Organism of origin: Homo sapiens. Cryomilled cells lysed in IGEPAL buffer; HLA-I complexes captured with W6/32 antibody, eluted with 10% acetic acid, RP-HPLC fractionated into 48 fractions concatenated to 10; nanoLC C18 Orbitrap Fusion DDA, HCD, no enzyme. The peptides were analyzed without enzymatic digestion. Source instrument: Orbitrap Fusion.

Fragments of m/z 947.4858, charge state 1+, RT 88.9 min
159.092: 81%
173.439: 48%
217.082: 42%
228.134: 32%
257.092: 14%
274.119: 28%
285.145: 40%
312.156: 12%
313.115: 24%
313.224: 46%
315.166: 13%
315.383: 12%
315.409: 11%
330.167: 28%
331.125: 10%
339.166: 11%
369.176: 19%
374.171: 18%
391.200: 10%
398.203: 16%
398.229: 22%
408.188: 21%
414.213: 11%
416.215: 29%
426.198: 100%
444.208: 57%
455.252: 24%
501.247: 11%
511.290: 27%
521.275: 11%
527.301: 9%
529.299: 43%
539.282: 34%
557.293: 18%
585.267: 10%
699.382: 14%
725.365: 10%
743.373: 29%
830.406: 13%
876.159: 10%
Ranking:
- SELGGIWSV [99%]
Calculated mass: 946.4760 Da; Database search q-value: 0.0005; Protein's organism: Homo sapiens; Observed mass: 946.479 Da; Stretches of unproven order: S1-E2
Matched peaks:
391.200 y3
217.082 b2
330.167 b3
444.208 b5
557.293 b6
743.373 b7
830.406 b8
369.176 b4-H2O
426.198 b5-H2O
539.282 b6-H2O
725.365 b7-H2O
416.215 a5
529.299 a6
228.134 LGG internal
274.119 WS internal
414.213 GGIW internal
159.092 imm W